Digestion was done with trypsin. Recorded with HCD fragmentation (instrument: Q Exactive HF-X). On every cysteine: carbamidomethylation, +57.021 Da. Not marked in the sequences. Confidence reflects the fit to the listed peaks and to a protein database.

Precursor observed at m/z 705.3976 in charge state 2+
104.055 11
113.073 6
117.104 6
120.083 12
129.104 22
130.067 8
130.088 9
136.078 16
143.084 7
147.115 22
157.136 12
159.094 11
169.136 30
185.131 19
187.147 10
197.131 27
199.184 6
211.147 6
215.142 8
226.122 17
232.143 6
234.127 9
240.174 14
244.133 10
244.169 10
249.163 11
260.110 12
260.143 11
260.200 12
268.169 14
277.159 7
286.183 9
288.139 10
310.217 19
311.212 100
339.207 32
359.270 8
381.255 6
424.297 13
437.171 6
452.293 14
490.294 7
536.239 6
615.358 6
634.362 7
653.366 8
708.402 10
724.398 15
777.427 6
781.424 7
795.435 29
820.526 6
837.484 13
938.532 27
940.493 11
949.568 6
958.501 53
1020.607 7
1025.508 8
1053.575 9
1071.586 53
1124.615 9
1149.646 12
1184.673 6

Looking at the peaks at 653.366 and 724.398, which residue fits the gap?
Between the peaks lies a gap of 71.032, matching alanine (A), for which the residue mass is 71.037.

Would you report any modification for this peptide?
No, nothing to report.

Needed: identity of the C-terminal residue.
That is lysine (K).

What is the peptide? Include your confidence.
LATWTLAYTLEK
Estimated confidence: 0.98

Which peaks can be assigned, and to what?
y1 = 147.115 | y4 = 490.294 | y5 = 653.366 | y6 = 724.398 | y7 = 837.484 | y8 = 938.532 | y9 = 1124.615 | b2 = 185.131 | b3 = 286.183 | y1-H2O = 129.104 | y1-NH3 = 130.088 | b3-H2O = 268.169 | a2 = 157.136 | immonium Y = 136.078 | immonium W = 159.094

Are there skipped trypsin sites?
It has none.

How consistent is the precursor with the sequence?
Theoretical m/z 705.3874; mass error +14.5 ppm.